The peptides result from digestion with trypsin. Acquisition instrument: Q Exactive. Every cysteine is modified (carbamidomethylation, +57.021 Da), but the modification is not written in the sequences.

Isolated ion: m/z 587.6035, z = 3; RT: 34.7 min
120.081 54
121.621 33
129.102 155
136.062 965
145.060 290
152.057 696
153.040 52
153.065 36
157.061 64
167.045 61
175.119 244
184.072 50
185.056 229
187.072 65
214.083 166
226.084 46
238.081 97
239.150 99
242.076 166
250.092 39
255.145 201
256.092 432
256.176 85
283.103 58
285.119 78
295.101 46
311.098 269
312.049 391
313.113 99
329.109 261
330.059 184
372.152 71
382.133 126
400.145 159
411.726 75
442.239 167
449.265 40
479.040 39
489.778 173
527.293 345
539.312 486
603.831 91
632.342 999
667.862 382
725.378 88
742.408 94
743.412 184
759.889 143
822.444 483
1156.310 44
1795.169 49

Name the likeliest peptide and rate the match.
1. SGS(+79.97)DAGEVRPPTPASPR | 98%

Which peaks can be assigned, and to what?
y(12)^2+ 632.342 | y(10)^2+ 539.312 | y(8) 822.444 | y(13)^2+ 667.862 | y(5) 527.293 | b(2) 145.060 | b(4)-98 329.109 | y(1) 175.119 | y(2)-17 255.145 | y(9)^2+ 489.778 | internal GEVR 442.239 | b(3)-98 214.083 | b(5)-98 400.145 | y(15)-98^2+ 759.889 | y(11)^2+ 603.831 | y(14)^2+ 725.378 | internal VR 256.176 | y(8)^2+ 411.726 | internal DA 187.072

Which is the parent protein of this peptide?
Signal-induced proliferation-associated protein 1 (Sipa1, P46062), residues 51 to 67.